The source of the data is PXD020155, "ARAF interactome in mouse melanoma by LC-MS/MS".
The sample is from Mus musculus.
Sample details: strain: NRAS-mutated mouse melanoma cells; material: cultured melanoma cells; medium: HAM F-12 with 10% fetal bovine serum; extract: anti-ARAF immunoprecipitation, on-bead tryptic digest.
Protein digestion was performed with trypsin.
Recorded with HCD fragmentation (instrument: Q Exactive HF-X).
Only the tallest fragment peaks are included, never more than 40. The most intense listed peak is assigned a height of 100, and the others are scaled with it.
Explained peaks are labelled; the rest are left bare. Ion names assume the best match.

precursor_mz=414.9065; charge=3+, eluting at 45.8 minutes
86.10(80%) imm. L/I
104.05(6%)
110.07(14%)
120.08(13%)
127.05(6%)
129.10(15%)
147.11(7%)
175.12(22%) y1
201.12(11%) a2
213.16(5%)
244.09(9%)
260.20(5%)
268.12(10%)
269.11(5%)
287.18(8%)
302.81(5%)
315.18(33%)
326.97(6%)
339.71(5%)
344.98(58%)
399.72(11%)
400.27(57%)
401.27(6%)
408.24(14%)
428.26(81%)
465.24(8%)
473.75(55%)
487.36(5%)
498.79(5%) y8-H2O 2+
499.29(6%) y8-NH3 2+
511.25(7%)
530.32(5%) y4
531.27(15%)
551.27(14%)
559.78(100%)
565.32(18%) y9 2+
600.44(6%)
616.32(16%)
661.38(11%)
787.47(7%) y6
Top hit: LDQVEKELLR
Confidence: fairly high
PTMs: none
Elemental formula: C54H95N15O18
Calculated mass: 1241.6980 Da
Share of listed intensity explained: 20%
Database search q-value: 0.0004
Source protein: ATP synthase peripheral stalk subunit OSCP, mitochondrial (Atp5po, Q9DB20)
Residues: 55-64
Taxon: Mus musculus